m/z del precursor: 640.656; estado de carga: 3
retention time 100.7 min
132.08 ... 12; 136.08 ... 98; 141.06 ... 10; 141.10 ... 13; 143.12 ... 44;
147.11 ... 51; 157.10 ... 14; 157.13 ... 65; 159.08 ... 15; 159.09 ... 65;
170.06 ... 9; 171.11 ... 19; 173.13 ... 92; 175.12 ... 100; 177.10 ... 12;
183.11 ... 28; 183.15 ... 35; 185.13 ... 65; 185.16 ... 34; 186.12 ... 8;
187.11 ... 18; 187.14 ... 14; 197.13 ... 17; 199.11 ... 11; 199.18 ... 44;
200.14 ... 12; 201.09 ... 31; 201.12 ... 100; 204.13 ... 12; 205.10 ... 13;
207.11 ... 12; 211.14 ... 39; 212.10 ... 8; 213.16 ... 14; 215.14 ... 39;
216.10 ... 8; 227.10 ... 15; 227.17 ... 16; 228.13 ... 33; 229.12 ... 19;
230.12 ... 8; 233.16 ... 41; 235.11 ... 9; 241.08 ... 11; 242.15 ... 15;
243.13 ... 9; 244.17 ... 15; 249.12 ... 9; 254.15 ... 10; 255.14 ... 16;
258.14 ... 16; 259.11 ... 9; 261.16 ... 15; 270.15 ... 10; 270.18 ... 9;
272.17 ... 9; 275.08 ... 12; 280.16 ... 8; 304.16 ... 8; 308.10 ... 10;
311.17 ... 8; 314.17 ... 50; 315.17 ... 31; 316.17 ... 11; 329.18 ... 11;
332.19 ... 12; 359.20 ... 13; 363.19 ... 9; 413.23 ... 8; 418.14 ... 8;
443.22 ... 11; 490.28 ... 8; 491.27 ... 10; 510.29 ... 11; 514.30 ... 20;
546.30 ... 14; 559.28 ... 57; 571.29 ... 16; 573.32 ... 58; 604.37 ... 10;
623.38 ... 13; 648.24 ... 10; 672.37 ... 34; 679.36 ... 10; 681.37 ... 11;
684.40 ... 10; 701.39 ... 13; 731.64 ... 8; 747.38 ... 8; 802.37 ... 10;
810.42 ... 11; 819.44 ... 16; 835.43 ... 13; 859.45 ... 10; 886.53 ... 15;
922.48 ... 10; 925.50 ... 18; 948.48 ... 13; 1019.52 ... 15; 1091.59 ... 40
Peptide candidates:
- LTC(+57.02)EGAVAVAEFIAESPR (confidence 99%)
Formula: C83H134N22O28S
Theoretical neutral mass: 1918.9459 Da
Explained intensity: 16%
Bonds covered: 10 of 17
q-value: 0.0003
Measured neutral mass: 1918.946 Da
Order not fixed by the main ion series: L1-T2, C3-A8, A14-E15
Peak annotations: y1 175.12, y2 272.17, y3 359.20, y5 559.28, y6 672.37, y7 819.44, y8 948.48, y9 1019.52, b2 215.14, b8 802.37, y2-NH3 255.14, b2-H2O 197.13, a2 187.14

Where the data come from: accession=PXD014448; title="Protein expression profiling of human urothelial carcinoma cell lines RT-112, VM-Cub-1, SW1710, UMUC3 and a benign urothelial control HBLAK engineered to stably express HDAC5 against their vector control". This one is from Homo sapiens. The sample: strain: UM-UC-3; material: cultured cells; genotype: empty vector control; health: urothelial carcinoma; medium: DMEM GlutaMAX with 10% fetal calf serum. Peptides were generated by digestion with trypsin. Mass spectrometer Q Exactive, fragmentation HCD.